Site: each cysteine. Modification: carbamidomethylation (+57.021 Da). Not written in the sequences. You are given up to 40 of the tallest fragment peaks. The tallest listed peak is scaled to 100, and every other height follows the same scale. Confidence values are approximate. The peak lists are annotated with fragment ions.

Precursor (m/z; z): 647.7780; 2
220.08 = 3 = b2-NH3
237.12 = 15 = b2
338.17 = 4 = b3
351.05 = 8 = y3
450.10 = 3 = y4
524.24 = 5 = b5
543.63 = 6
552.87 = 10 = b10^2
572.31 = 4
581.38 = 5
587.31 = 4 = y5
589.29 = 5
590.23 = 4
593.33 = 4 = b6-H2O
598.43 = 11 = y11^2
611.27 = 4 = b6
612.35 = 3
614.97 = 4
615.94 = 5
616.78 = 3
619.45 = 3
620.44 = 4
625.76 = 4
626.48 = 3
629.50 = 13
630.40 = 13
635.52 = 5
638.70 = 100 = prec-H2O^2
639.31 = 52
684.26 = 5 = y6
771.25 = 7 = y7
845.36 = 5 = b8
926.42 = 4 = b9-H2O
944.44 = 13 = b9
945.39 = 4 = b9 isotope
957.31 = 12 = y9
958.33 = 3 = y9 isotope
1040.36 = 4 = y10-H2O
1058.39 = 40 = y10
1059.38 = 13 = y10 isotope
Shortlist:
1. VHTGESPHVCGD: very high
PTMs: only the fixed ones; Formula: C52H79N17O20S; Theoretical neutral mass: 1293.5408 Da; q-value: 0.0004; Neutral mass: 1293.541 Da; Cleavage: one end was not made by the enzyme

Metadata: The fragmentation method was CID, and the measurements were made on Orbitrap Fusion ETD. Fragment masses are of low resolution, good to about 0.5 m/z. These are synthetic peptides, not a digest.